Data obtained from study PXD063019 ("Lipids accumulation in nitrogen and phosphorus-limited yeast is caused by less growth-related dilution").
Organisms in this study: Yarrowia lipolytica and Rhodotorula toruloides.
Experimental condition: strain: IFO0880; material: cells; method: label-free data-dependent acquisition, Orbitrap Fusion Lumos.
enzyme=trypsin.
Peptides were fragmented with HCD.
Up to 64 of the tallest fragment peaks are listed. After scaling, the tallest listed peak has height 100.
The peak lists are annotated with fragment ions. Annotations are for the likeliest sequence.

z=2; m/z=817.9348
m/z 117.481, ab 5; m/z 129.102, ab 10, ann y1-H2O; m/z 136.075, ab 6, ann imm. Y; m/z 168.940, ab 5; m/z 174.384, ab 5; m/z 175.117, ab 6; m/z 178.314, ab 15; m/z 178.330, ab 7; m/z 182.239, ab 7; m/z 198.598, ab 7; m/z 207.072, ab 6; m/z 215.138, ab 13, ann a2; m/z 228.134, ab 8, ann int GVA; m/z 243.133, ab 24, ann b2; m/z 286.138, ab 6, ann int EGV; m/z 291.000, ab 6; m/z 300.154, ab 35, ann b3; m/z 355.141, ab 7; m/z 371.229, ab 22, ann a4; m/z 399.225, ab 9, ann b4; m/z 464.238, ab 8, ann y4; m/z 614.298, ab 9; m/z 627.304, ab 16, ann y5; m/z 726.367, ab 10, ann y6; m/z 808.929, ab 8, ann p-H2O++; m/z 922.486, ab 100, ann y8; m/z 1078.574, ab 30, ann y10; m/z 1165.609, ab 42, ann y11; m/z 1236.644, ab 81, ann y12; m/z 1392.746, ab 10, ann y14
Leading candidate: LEGVASGVPVVYSTEK
Chance of being right: 0.99
Other candidates: none in contention
Modified residues: none | Formula: C73H119N17O25 | Precursor mass error: -0.8 ppm | Explained intensity: 84% | Neutral mass: 1633.855 Da | Residues the ladder does not order: L1-E2, G7-V8, P9-V10, S13-K16